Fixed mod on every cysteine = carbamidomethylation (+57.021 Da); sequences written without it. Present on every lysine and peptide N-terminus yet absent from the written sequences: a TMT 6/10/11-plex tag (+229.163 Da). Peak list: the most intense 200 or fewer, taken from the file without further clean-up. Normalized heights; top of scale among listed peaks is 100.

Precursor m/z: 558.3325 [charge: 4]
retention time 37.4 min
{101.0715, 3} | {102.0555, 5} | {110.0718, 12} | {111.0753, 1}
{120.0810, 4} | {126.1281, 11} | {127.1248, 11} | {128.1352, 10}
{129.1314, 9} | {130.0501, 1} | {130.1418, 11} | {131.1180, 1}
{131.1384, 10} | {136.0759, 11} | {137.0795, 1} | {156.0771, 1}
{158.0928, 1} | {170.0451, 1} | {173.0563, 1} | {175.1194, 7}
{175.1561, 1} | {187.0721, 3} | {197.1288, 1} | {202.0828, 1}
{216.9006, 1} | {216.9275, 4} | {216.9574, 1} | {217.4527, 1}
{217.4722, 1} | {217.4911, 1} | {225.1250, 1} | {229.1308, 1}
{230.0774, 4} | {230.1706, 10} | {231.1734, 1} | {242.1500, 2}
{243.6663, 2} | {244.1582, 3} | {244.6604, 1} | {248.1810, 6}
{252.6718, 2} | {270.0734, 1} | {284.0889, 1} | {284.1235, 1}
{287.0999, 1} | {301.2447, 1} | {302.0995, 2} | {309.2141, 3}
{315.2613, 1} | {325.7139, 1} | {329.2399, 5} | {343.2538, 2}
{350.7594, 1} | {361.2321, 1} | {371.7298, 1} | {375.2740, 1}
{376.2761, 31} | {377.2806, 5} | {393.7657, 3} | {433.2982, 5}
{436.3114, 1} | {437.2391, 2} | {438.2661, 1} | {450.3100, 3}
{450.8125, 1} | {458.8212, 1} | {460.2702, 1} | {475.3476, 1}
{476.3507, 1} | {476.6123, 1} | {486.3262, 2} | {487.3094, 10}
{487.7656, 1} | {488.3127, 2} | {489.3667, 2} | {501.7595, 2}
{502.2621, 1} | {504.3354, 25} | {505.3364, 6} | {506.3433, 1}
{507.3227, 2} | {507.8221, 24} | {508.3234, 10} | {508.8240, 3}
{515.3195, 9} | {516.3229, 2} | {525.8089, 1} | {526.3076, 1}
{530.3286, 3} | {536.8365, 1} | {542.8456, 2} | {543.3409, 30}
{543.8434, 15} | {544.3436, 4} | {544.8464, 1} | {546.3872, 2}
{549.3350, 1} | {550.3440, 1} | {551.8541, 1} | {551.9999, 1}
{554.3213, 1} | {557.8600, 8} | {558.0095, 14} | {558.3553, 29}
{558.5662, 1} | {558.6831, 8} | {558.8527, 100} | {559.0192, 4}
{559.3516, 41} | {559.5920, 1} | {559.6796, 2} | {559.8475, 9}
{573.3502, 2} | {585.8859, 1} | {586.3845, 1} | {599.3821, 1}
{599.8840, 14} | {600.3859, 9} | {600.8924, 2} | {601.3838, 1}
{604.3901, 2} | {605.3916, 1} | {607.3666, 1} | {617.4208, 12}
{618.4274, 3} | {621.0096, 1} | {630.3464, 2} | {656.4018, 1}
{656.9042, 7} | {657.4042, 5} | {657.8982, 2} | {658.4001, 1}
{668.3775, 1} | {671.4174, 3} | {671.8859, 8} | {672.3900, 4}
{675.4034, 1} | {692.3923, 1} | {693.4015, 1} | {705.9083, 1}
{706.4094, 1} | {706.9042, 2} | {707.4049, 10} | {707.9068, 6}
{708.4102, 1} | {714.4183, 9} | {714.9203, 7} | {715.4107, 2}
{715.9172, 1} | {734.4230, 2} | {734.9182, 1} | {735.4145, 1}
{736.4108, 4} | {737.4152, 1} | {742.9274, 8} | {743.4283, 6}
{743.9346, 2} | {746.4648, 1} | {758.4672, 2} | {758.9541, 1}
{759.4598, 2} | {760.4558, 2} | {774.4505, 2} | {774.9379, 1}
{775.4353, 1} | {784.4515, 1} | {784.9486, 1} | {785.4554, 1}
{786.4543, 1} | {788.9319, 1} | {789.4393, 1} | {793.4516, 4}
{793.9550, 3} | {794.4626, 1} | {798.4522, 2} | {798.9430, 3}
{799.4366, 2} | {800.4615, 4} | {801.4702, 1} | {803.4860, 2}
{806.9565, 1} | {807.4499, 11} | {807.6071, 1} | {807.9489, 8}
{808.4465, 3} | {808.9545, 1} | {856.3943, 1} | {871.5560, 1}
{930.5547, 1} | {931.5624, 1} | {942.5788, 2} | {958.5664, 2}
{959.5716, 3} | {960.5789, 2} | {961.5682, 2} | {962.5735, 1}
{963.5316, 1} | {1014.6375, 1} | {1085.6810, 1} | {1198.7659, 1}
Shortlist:
#1 KGAAIDALNDGELQK (confidence 99%)
Theoretical neutral mass: 2229.2937 Da
Mass error: +3.2 ppm
Share of listed intensity explained: 48%
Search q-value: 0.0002
Annotated peaks: [(101.0715, "immonium Q"), (102.0555, "immonium E"), (126.1281, "tag reporter"), (127.1248, "tag reporter"), (128.1352, "tag reporter"), (129.1314, "tag reporter"), (130.1418, "tag reporter"), (131.1384, "tag reporter"), (173.0563, "int. DG"), (187.0721, "int. DA"), (202.0828, "int. ND-CO"), (230.0774, "int. ND"), (230.1706, "intact tag"), (231.1734, "intact tag M+1"), (242.1500, "int. LQ"), (244.1582, "y2-NH3++"), (244.6604, "y2-NH3++ M+1"), (252.6718, "y2++"), (284.0889, "int. DGE-H2O"), (287.0999, "int. NDG"), (302.0995, "int. DGE"), (309.2141, "y3++"), (376.2761, "y1+"), (377.2806, "y1+ M+1"), (393.7657, "b4++"), (450.3100, "b5++"), (450.8125, "b5++ M+1"), (486.3262, "y2-H2O+"), (487.3094, "y2-NH3+"), (488.3127, "y2-NH3+ M+1"), (504.3354, "y2+"), (505.3364, "y2+ M+1"), (506.3433, "y2+ M+2"), (507.8221, "b6++"), (508.3234, "b6++ M+1"), (508.8240, "b6++ M+2"), (543.3409, "b7++"), (543.8434, "b7++ M+1"), (544.3436, "b7++ M+2"), (544.8464, "b7++ M+3"), (599.8840, "b8++"), (600.3859, "b8++ M+1"), (600.8924, "b8++ M+2"), (617.4208, "y3+"), (618.4274, "y3+ M+1"), (656.9042, "b9++"), (657.4042, "b9++ M+1"), (705.9083, "b10-NH3++"), (706.4094, "b10-NH3++ M+1"), (714.4183, "b10++"), (714.9203, "b10++ M+1"), (734.4230, "b11-NH3++"), (734.9182, "b11-NH3++ M+1"), (735.4145, "b11-NH3++ M+2"), (742.9274, "b11++"), (743.4283, "b11++ M+1"), (743.9346, "b11++ M+2"), (746.4648, "y4+"), (798.4522, "b12-H2O++"), (798.9430, "b12-NH3++"), (803.4860, "y5+"), (807.4499, "b12++"), (807.9489, "b12++ M+1"), (808.4465, "b12++ M+2"), (808.9545, "b12++ M+3"), (1014.6375, "b6+"), (1085.6810, "b7+"), (1198.7659, "b8+")]

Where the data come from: Source species: Rattus norvegicus. Experimental condition: material: adenohypophysis; multiplexed conditions: negative control and GnRH (gonadorelin) treated. The digest was prepared with trypsin. Measured on Q Exactive HF (HCD).